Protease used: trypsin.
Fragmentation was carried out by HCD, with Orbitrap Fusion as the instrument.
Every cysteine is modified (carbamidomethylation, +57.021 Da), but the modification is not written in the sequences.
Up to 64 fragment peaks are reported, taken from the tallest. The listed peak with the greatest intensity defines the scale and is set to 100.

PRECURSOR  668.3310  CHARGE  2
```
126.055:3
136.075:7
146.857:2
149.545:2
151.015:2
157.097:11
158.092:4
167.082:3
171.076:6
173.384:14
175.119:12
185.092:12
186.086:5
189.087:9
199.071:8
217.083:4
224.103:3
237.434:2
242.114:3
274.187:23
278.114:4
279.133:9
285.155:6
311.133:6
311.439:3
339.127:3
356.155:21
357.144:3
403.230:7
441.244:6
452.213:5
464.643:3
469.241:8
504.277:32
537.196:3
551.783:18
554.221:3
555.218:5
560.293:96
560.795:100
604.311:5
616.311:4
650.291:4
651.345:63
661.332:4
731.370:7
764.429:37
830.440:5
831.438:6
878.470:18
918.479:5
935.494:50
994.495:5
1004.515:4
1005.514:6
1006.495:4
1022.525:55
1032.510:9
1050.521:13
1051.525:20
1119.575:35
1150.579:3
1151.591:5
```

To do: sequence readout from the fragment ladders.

The neutral mass of the precursor (m/z 668.3310, 2+) is 1334.647 Da.

Starting from water plus a proton (19.018), the y series reads from the C-terminus:
y1 175.119: +156.101 = R
y2 274.187: +99.068 = V
y3 403.230: +129.043 = E
y4 504.277: +101.047 = T
y5 651.345: +147.068 = F
y6 764.429: +113.084 = L/I
y7 878.470: +114.041 = N
y8 935.494: +57.024 = G
y9 1022.525: +87.031 = S
y10 1119.575: +97.050 = P
What is left from the last y ion to MH+: 216.08 = a gap (could be D + T, or E + S, in either order)

That gives {216.08}PSGNLFTEVR; these steps do not settle the rest. Leu and Ile weigh the same, so both are written L.

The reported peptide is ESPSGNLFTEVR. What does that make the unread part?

ES accounts for the 216.08 gap (calc. 216.075).
Whole peptide: calculated 1334.647 Da, measured 1334.647.

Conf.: 0.99
Annotation:
157.097,internal-SP-CO
158.092,y1-NH3
167.082,internal-SP-H2O
175.119,y1
185.092,internal-SP
189.087,a2
199.071,b2-H2O
217.083,b2
224.103,internal-PSG-H2O
242.114,internal-PSG
274.187,y2
285.155,internal-GNL
356.155,internal-PSGN
403.230,y3
469.241,internal-PSGNL
504.277,y4
551.783,y10-NH3^2+
554.221,b6-H2O
560.293,y10^2+
560.795,y10^2+ isotope
616.311,internal-PSGNLF
651.345,y5
764.429,y6
878.470,y7
935.494,y8
1004.515,y9-H2O
1022.525,y9
1119.575,y10